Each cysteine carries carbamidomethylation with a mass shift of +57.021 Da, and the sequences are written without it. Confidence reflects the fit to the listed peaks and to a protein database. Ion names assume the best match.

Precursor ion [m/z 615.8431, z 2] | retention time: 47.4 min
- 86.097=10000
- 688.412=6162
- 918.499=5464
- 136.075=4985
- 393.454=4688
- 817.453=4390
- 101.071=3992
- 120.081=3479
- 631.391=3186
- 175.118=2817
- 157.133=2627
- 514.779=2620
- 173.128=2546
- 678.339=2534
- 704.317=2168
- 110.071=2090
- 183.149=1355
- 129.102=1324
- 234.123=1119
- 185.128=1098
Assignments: 86.097 (L/I immonium), 101.071 (Q immonium), 120.081 (F immonium), 157.133 (a2), 175.118 (y1), 185.128 (b2), 514.779 (y9-18^2), 631.391 (y5), 688.412 (y6), 817.453 (y7), 918.499 (y8)
First choice: LAQTEGPFLVR (confident, 99%)
Molecular formula: C56H91N15O16; Calculated mass: 1229.6768 Da; Precursor error: -4.2 ppm; Explained intensity: 67%; Bonds covered: 6 of 10; Protein: Sodium- and chloride-dependent taurine transporter (SLC6A6, Q9MZ34); Protein positions: 565-575; Species: Bos taurus; Measured neutral mass: 1229.672 Da; Order taken from the database: L1-A2, P7-V10

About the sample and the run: Species: Bos taurus. Sample conditions: strain: TBL20 (BL20 infected with Theileria annulata Hissar); material: extracellular vesicles from culture supernatant; treatment: Theileria annulata infection; time: 12 hours conditioning; medium: RPMI with 20% EV-depleted fetal calf serum; extract: ultracentrifugation EV pellet, tryptic digest. Protein cleavage by trypsin. MS used: Q Exactive.